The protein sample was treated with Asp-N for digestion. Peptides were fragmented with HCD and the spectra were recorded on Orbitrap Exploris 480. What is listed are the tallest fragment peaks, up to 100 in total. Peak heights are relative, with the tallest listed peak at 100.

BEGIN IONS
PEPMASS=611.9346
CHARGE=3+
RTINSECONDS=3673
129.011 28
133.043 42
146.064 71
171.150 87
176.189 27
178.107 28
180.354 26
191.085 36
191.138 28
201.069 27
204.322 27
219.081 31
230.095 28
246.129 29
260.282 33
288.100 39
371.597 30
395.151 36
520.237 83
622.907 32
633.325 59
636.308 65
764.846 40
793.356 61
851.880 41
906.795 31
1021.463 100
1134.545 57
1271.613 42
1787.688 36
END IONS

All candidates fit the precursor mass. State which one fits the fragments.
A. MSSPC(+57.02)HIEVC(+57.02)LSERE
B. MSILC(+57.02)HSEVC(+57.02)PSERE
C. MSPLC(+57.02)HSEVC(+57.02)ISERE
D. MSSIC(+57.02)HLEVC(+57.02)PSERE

Option: A; peptide: MSSPC(+57.02)HIEVC(+57.02)LSERE. b and y ions matched to peaks: 10 for A, 3 for B, 6 for C and 4 for D.

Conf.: 99%
Explained peaks:
m/z 520.237: y(4)
m/z 633.325: y(5)
m/z 793.356: y(6)
m/z 1021.463: y(8)
m/z 1134.545: y(9)
m/z 1271.613: y(10)
m/z 636.308: y(10)++
m/z 764.846: y(12)++
m/z 851.880: y(14)++
m/z 219.081: b(2)
m/z 201.069: b(2)-H2O
m/z 288.100: b(3)-H2O
m/z 191.085: a(2)
m/z 395.151: int(PC(+57.02)H)
m/z 133.043: imm C(cam)